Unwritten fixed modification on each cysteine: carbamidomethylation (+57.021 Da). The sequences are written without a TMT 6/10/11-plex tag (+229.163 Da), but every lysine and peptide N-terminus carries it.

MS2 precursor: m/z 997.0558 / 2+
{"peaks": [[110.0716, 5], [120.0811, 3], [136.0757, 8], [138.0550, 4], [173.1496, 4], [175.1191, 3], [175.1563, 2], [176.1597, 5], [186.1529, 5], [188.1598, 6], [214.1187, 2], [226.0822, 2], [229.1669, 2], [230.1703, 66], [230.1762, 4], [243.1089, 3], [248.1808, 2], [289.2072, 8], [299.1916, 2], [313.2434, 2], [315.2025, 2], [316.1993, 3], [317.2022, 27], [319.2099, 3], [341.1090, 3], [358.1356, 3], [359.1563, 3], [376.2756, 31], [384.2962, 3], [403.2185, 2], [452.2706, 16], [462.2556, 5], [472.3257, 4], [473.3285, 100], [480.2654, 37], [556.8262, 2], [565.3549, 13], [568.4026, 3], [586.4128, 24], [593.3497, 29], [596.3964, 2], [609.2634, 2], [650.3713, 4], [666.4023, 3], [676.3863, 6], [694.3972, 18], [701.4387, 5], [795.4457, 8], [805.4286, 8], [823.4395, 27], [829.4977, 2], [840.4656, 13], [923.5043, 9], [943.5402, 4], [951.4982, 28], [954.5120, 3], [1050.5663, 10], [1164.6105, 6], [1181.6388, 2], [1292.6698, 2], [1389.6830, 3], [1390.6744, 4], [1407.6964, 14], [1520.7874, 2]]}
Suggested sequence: SYLTEQVNQDLPK
Assignment confidence: near certain
Elemental formula: C83[13C]8H147N19[15N]2O28; Theoretical neutral mass: 1992.0934 Da; Measured neutral mass: 1992.097 Da
Peak identities: 136.0757 = imm. Y; 214.1187 = int. VN; 230.1703 = tag ion; 243.1089 = int. NQ; 289.2072 = a1; 317.2022 = b1; 358.1356 = int. NQD; 359.1563 = int. TEQ; 376.2756 = y1; 452.2706 = a2; 462.2556 = b2-H2O; 473.3285 = y2; 480.2654 = b2; 565.3549 = a3; 568.4026 = y3-H2O; 586.4128 = y3; 593.3497 = b3; 666.4023 = a4; 676.3863 = b4-H2O; 694.3972 = b4; 701.4387 = y4; 795.4457 = a5; 805.4286 = b5-H2O; 823.4395 = b5; 829.4977 = y5; 923.5043 = a6; 943.5402 = y6; 951.4982 = b6; 1050.5663 = b7; 1164.6105 = b8; 1292.6698 = b9; 1389.6830 = b10-H2O; 1390.6744 = b10-NH3; 1407.6964 = b10; 1520.7874 = b11

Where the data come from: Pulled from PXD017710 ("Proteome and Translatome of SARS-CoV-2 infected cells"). This sample is of Homo sapiens origin. Sample conditions: run type: fraction series; material: cells; fraction: 3. Cleaved with trypsin. Mass spectrometer Q Exactive HF, fragmentation HCD.